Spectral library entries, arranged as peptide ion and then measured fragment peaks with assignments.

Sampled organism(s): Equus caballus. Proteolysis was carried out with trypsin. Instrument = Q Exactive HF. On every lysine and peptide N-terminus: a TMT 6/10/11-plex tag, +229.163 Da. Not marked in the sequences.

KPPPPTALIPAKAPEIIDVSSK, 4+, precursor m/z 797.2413
m/z 230.170, intensità 61 = cleaved tag
m/z 248.181, intensità 23
m/z 294.217, intensità 13 = b1++
m/z 342.743, intensità 21 = b2++
m/z 376.275, intensità 19 = y1+
m/z 377.272, intensità 19
m/z 391.269, intensità 9 = b3++
m/z 412.247, intensità 7
m/z 425.799, intensità 29
m/z 463.307, intensità 10 = y2+
m/z 526.355, intensità 15 = int. PAK
m/z 529.841, intensità 7 = b6-H2O++
m/z 538.847, intensità 29 = b6++
m/z 550.339, intensità 26 = y3+
m/z 559.432, intensità 11 = a1+
m/z 560.367, intensità 13
m/z 561.302, intensità 8 = int. PPPPTA
m/z 565.359, intensità 16 = b7-H2O++
m/z 573.864, intensità 10
m/z 574.365, intensità 88 = b7++
m/z 587.427, intensità 62 = b1+
m/z 597.391, intensità 20 = int. PAKA
m/z 630.907, intensità 58 = b8++
m/z 649.408, intensità 26 = y4+
m/z 674.387, intensità 12
m/z 687.950, intensità 7
m/z 764.434, intensità 20 = y5+
m/z 787.471, intensità 8
m/z 823.492, intensità 10 = int. PAKAPE
m/z 877.519, intensità 13 = y6+
m/z 907.044, intensità 100 = y13++
m/z 936.569, intensità 7
m/z 963.586, intensità 9 = y14++
m/z 1147.725, intensità 8 = b7+
m/z 1154.698, intensità 7 = y18++
m/z 1164.683, intensità 9
m/z 1216.697, intensità 23 = y9+
m/z 1287.734, intensità 8 = y10+
m/z 1655.957, intensità 10
m/z 1813.081, intensità 8 = y13+
Probability correct: 99%

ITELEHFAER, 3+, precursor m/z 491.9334
m/z 110.072, intensità 100 = Imm-H
m/z 116.071, intensità 4
m/z 120.081, intensità 8 = Imm-F
m/z 136.076, intensità 5
m/z 158.092, intensità 5 = y1-NH3+
m/z 175.119, intensità 28 = y1+
m/z 201.087, intensità 3 = int. AE
m/z 213.332, intensità 5
m/z 219.113, intensità 4 = int. FA
m/z 221.103, intensità 5
m/z 230.170, intensità 19 = cleaved tag
m/z 249.098, intensità 5 = int. EH-H2O
m/z 257.139, intensità 6 = int. HF-CO
m/z 267.109, intensità 6 = int. EH
m/z 269.124, intensità 5
m/z 285.134, intensità 7 = int. HF
m/z 287.135, intensità 5 = y2-NH3+
m/z 304.162, intensità 3 = y2+
m/z 315.259, intensità 6 = a1+
m/z 330.166, intensità 11 = y5++
m/z 343.254, intensità 13 = b1+
m/z 358.172, intensità 3 = y3-NH3+
m/z 375.198, intensità 26 = y3+
m/z 376.275, intensità 5
m/z 426.292, intensità 5 = b2-H2O+
m/z 444.302, intensità 15 = b2+
m/z 476.769, intensità 5 = b6++
m/z 505.240, intensità 4 = y4-NH3+
m/z 522.267, intensità 54 = y4+
m/z 529.318, intensità 4
m/z 545.349, intensità 10 = a3+
m/z 555.335, intensità 4 = b3-H2O+
m/z 572.341, intensità 3
m/z 573.344, intensità 55 = b3+
m/z 658.434, intensità 6 = a4+
m/z 659.326, intensità 21 = y5+
m/z 686.428, intensità 19 = b4+
m/z 787.476, intensità 7 = a5+
m/z 788.368, intensità 9 = y6+
m/z 815.471, intensità 24 = b5+
Probability correct: 99%